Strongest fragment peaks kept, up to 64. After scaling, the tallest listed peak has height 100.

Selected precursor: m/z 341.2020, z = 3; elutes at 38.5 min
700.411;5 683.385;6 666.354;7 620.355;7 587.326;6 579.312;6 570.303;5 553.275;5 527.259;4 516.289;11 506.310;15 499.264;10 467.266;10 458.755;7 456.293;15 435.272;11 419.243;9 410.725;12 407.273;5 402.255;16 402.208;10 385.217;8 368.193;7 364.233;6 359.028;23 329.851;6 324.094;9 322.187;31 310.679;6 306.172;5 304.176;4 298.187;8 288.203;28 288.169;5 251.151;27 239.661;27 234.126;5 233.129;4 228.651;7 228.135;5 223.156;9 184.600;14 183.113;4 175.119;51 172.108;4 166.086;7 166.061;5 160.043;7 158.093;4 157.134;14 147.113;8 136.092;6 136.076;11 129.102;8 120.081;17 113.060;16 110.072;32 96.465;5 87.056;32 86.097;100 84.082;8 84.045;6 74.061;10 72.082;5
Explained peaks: y1 at 175.119, y2 at 288.203, y4 at 516.289, y5 at 587.326, y6 at 700.411, y7^2 at 419.243, b3 at 322.187, b4 at 435.272, b5 at 506.310, b6 at 620.355, b6^2 at 310.679, y1-17 at 158.093, y2-17^2 at 136.092, y3-17 at 385.217, y4-17 at 499.264, y5-17 at 570.303, y6-17 at 683.385, y7-17^2 at 410.725, y8-17^2 at 467.266, b3-18 at 304.176, a2 at 157.134, internal LH-28 at 223.156, internal NI at 228.135, internal LH at 251.151, internal LHI at 364.233, imm. L/I at 86.097, imm. N at 87.056, imm. H at 110.072
Candidates:
- ALHIANNIR (high, 99%)
Theoretical neutral mass: 1020.5829 Da
Error: +1.3 ppm
Explained intensity: 60%
Source protein: lactoylglutathione lyase (WBGene00114856, A0A2A6CJ25)
Location: 643-651
Organism: Pristionchus pacificus
Order taken from the database: A1-L2

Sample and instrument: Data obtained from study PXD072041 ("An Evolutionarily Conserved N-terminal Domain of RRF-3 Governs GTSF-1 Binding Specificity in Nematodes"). The study covers Caenorhabditis briggsae and Pristionchus pacificus. Experimental condition: material: whole animals (gravid adults); genotype: wild type; treatment: IgG control (rabbit IgG); time: adult; extract: immunoprecipitation. Protein cleavage by trypsin. MS instrument: Q Exactive Plus | fragmentation: HCD.